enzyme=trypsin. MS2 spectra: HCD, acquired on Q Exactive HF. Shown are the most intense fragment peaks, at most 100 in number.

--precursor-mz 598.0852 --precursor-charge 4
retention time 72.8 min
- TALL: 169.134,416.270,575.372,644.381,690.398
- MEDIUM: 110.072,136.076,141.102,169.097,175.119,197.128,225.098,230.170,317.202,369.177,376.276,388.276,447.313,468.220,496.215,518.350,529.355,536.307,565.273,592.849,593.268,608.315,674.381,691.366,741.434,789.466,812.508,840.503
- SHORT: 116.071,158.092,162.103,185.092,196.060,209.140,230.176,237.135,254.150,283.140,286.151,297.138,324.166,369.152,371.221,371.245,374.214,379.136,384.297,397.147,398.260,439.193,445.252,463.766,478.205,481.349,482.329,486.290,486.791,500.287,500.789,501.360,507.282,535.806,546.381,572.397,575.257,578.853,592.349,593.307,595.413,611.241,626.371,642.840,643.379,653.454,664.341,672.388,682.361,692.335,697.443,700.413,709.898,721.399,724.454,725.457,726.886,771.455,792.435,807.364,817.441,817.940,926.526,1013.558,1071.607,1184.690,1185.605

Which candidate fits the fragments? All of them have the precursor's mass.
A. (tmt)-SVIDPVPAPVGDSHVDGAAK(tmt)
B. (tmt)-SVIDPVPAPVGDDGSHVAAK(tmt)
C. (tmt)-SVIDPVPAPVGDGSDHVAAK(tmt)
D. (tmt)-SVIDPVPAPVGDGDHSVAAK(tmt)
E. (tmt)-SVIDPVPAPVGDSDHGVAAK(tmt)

Option A: (tmt)-SVIDPVPAPVGDSHVDGAAK(tmt).

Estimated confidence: 99%
Fragment matches: 376.276 is y1; 447.313 is y2; 518.350 is y3; 575.372 is y4; 690.398 is y5; 789.466 is y6; 926.526 is y7; 463.766 is y7²⁺; 1013.558 is y8; 507.282 is y8²⁺; 1185.605 is y10; 593.307 is y10²⁺; 642.840 is y11²⁺; 691.366 is y12²⁺; 726.886 is y13²⁺; 317.202 is b1; 416.270 is b2; 529.355 is b3; 644.381 is b4; 741.434 is b5; 840.503 is b6; 672.388 is y5-H2O; 771.455 is y6-H2O; 682.361 is y12-H2O²⁺; 398.260 is b2-H2O; 626.371 is b4-H2O; 388.276 is a2; 501.360 is a3; 812.508 is a6; 141.102 is int(PA-CO); 169.097 is int(PA); 169.134 is int(PV-CO); 197.128 is int(PV); 209.140 is int(HV-CO); 225.098 is int(SH); 237.135 is int(HV); 254.150 is int(PVG); 324.166 is int(SHV); 369.177 is int(PVGD); 397.147 is int(GDSH); 439.193 is int(DSHV); 593.268 is int(PVGDSH); 110.072 is Imm-H; 230.170 is whole tag